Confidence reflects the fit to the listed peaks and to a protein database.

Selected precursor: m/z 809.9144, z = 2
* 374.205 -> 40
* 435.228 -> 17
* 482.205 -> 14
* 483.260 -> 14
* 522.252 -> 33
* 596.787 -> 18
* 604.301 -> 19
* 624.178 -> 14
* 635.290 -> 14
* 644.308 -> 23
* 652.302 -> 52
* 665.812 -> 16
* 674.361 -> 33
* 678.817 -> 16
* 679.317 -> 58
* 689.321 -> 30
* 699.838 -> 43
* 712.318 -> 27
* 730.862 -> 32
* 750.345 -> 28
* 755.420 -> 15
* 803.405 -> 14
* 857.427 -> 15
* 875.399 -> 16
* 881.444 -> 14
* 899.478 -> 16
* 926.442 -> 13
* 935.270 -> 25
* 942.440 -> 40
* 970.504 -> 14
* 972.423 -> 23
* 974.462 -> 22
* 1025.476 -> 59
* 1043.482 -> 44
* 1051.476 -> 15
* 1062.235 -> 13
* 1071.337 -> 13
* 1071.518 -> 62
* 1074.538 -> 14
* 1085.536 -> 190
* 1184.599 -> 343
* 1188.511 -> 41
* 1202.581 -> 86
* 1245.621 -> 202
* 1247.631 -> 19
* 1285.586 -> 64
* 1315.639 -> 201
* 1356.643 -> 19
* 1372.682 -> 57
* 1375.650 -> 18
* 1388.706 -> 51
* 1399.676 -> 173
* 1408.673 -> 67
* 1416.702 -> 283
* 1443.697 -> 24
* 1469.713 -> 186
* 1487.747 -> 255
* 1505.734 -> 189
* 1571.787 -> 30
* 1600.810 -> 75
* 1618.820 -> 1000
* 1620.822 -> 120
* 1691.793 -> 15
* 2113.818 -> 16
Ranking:
- IPYPGRTNADVMTAL | very high
Elemental formula: C71H115N19O22S | Monoisotopic mass: 1617.8185 Da | Precursor mass error: -2.6 ppm | Backbone bonds with an ion: 10 of 14 | Taxon: Homo sapiens | Neutral mass: 1617.814 Da | Order taken from the database: P4-N8
Fragment matches: 1618.820 [p], 1184.599 [b11], 1416.702 [b13], 1487.747 [b14], 1245.621 [y12], 1315.639 [b12], 1085.536 [b10], 1505.734 [y14], 1469.713 [b14-H2O], 1399.676 [b13-NH3], 1408.673 [y13], 1388.706 [a13], 699.838 [b13-H2O^2], 374.205 [b3], 435.228 [y4], 899.478 [b8], 970.504 [b9], 881.444 [b8-H2O], 1074.538 [y10-NH3]

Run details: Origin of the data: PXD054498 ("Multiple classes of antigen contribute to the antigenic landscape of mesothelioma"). The sample was sourced from Homo sapiens. The study maps the HLA class I immunopeptidome of mesothelioma to find candidate vaccine antigens such as cancer-testis antigens, endogenous retrovirus peptides and modified peptides. This deposit holds four pleural effusion cell samples, one per patient with epithelioid mesothelioma, each analysed once; there is no control group. Pleural effusion cells lysed; HLA class I complexes immunoprecipitated with W6/32 on Protein A resin, eluted with 10% acetic acid, filtered through a 5 kDa cutoff; Evosep One Whisper 20 SPD, timsTOF Pro 2 DDA with iRT peptides. Sample details: material: pleural effusion cells; clinical group: epithelioid malignant pleural mesothelioma; extract: HLA class I peptides (W6/32 immunoprecipitation). No protease step here; the peptides were measured undigested. Spectra were acquired on Bruker Daltonics timsTOF series.